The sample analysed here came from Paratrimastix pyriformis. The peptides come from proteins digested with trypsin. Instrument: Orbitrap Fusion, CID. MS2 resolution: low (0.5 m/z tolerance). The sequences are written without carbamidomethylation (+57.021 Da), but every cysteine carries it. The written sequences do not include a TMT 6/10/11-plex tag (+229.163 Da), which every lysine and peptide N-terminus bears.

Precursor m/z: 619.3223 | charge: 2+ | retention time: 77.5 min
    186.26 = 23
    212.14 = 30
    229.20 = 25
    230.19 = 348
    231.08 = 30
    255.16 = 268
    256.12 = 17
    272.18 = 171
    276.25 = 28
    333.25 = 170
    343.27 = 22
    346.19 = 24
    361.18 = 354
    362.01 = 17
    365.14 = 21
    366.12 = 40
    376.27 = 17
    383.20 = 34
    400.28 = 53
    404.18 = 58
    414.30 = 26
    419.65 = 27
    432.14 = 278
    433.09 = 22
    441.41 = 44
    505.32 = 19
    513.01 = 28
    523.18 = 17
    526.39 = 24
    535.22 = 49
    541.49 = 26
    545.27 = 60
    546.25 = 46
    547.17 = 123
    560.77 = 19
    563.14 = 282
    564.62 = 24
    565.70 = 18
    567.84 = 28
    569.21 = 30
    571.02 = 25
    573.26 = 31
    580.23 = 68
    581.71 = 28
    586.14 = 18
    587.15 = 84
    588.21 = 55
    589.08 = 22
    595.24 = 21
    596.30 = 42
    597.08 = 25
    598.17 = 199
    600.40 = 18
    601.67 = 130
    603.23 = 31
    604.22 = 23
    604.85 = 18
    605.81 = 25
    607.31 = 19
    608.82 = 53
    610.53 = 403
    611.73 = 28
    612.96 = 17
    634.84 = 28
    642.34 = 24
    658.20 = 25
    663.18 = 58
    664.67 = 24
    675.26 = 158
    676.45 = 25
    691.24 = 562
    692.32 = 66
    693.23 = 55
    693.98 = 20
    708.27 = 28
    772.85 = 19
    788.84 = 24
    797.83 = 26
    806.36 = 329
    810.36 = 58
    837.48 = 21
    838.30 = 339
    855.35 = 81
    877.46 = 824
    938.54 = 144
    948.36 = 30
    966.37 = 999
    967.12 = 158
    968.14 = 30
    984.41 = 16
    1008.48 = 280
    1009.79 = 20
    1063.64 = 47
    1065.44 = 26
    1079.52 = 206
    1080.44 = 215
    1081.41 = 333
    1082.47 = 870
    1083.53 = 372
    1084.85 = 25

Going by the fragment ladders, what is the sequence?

Precursor neutral mass is 1236.630 Da (m/z 619.3223, charge state 2+).

y series read C-terminus first; origin at water plus a proton (19.018):
y2 272.18: +253.16 = possibly P + R (order not shown)
y3 400.28: +128.10 = Q
y4 547.17: +146.89 = F
y5 675.26: +128.09 = Q
y6 806.36: +131.10 = M
y7 877.46: +71.10 = A
From: last y ion; to: whole peptide (MH+); difference: 360.18 = M with the terminal +229.16

b-ion ladder, read starting at the N-terminus, from a single proton (1.007):
b1 361.18: +360.17 = M with the terminal +229.16
b2 432.14: +70.96 = A
b3 563.14: +131.00 = M
b4 691.24: +128.10 = Q
b5 838.30: +147.06 = F
b6 966.37: +128.07 = Q
From the final b ion to the whole peptide (MH+ minus water): 253.26 = possibly P + R (order not shown)

Sequence with mass gaps: MAMQFQ<gap 253.16>.

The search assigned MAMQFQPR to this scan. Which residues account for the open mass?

253.16 Da is PR, whose residues add up to 253.154.
The peptide's calculated mass is 1236.631 Da.

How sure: near certain, 99%
Peak annotations: 272.18 [y2]; 333.25 [a1]; 361.18 [b1]; 362.01 [b1 iso1]; 383.20 [y3-NH3]; 400.28 [y3]; 404.18 [a2]; 432.14 [b2]; 433.09 [b2 iso1]; 535.22 [a3]; 545.27 [b3-H2O]; 547.17 [y4]; 563.14 [b3]; 610.53 [precursor-H2O(2+)]; 658.20 [y5-NH3]; 675.26 [y5]; 676.45 [y5 iso1]; 691.24 [b4]; 692.32 [b4 iso1]; 806.36 [y6]; 810.36 [a5]; 838.30 [b5]; 877.46 [y7]; 948.36 [b6-H2O]; 966.37 [b6]